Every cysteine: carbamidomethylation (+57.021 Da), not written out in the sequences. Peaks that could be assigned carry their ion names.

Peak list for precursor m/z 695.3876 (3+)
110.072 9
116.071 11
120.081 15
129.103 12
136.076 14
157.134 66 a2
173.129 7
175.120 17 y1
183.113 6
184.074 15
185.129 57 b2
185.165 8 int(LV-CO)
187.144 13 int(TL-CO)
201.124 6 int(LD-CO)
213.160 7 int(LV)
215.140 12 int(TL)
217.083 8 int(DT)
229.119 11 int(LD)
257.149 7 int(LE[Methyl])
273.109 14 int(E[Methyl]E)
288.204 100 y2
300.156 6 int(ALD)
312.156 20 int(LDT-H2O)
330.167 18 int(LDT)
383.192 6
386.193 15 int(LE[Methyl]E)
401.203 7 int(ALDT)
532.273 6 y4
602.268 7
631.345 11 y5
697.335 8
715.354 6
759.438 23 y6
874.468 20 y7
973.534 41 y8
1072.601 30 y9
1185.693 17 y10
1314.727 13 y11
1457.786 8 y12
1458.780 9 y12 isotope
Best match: IALDTLE[Methyl]ELVVDKVEDLR
Probability correct: 0.80
Runners-up: IALDTLEE[Methyl]LVVDKVEDLR (0.05); anything else (0.15)
Taxon: Neurospora crassa
Observed mass: 2083.141 Da

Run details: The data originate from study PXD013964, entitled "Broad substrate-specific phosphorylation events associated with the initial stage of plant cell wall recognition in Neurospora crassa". Derived from Neurospora crassa. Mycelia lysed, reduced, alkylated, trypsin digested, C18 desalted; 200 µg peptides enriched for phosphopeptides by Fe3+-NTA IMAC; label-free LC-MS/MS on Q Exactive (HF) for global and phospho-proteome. Digested with trypsin.